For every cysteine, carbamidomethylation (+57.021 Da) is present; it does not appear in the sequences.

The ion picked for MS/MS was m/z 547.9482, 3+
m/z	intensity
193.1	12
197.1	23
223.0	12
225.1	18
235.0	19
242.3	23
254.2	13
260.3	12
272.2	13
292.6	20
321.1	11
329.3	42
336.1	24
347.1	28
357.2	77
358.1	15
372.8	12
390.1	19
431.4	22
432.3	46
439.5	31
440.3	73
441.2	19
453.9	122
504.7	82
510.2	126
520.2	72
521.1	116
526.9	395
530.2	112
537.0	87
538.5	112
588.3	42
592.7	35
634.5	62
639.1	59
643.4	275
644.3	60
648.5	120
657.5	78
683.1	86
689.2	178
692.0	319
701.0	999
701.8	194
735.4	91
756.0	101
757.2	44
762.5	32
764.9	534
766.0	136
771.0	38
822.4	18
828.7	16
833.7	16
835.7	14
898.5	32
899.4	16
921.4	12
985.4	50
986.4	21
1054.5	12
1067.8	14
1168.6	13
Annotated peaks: y3 +ISK = 347.1, y5 +LQ = 588.3, y6 +M(ox) = 735.4, y7 +Y = 898.5, y8 +S = 985.4, y10 2+ +YH = 643.4, y11 2+ +D = 701.0, y12 2+ +K = 764.9, y12 3+ = 510.2, b2 +IK = 242.3, b3 +D = 357.2, b4 +Y = 520.2, b5 +H = 657.5, b8 +SYM(ox) = 1054.5, b10 2+ +LQ = 648.5, y10-H2O 2+ = 634.5, y11-H2O 2+ = 692.0, y12-H2O 2+ = 756.0, b3 iso1 = 358.1, y7 iso1 = 899.4, y8 iso1 = 986.4
ID: IKDYHSYM(ox)LQISK
Est. probability: 99%
PTMs: oxidation on M8 | Elemental formula: C74H116N18O22S | Calculated monoisotopic mass: 1640.8232 Da | Intensity explained: 56% | Cleavages seen: 9 of 12 | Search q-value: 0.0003 | Protein match: STAGA complex 65 subunit gamma (SUPT7L, O94864) | Protein's organism: Homo sapiens | Measured neutral mass: 1640.823 Da

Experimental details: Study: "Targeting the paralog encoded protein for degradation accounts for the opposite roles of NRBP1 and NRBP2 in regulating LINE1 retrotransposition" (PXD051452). Biological source: Homo sapiens. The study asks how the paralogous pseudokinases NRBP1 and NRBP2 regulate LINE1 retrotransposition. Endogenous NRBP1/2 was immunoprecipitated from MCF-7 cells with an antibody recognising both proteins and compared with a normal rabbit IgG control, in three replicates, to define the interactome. Recorded for this sample: strain: MCF-7; material: cells; extract: immunoprecipitate, in-gel trypsin digest. Digestion of the proteins employed trypsin. Fragment m/z values are accurate only to about 0.5.